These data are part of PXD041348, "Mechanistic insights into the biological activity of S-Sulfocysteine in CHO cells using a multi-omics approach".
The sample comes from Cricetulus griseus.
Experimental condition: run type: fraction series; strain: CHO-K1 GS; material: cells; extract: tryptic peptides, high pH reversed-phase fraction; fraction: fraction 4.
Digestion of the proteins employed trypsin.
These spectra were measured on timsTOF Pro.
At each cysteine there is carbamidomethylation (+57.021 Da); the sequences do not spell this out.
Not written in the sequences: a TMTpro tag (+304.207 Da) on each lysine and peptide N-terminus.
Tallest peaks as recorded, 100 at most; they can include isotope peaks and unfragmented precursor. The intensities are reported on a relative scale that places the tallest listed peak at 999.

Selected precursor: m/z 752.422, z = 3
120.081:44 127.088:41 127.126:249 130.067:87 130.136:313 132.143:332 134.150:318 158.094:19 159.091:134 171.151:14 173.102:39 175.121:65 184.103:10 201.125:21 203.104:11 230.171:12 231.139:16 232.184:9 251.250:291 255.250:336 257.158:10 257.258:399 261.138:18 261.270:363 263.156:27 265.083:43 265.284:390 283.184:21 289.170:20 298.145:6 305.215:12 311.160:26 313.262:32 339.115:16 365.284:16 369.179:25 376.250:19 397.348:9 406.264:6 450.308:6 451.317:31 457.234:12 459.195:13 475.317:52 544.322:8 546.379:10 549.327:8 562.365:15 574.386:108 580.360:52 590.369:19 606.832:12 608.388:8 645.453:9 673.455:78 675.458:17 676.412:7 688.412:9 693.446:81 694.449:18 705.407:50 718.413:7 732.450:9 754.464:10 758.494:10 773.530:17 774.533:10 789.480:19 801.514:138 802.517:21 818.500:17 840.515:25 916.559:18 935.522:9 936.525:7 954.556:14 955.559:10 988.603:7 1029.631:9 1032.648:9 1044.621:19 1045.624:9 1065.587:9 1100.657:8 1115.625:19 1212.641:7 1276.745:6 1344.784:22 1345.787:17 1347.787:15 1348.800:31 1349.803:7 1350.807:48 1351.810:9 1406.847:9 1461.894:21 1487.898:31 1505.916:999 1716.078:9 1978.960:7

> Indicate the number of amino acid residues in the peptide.
14 amino acid residues.

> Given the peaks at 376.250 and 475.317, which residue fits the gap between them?
The observed gap, 99.067, agrees with the residue mass of valine (V), 99.068.

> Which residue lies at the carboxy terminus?
It is lysine (K).

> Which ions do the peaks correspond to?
[(120.081, "imm F"), (127.126, "tag reporter"), (130.136, "tag reporter"), (132.143, "tag reporter"), (134.150, "tag reporter"), (159.091, "imm W"), (305.215, "whole tag"), (376.250, "b1"), (451.317, "y1"), (475.317, "b2"), (574.386, "b3"), (580.360, "y2"), (673.455, "b4"), (676.412, "y3-17"), (693.446, "y3"), (694.449, "y3 13C"), (801.514, "b5"), (802.517, "b5 13C"), (840.515, "y4"), (954.556, "y5"), (955.559, "y5 13C"), (1044.621, "b7"), (1045.624, "b7 13C")]

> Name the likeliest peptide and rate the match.
1. AVVVQWGPCNFLEK (very strong, 99%)

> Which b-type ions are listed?
b1, b2, b3, b4, b5 and b7.

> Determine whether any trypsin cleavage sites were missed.
None were missed.

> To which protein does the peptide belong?
Ubiquitin carboxyl-terminal hydrolase 50 (I79_003493, G3H045), residues 68 to 81 (other genes whose proteins hold it: 1).

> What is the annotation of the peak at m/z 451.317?
What appears at m/z 451.317 is y1, namely the last residue (K), charge 1+.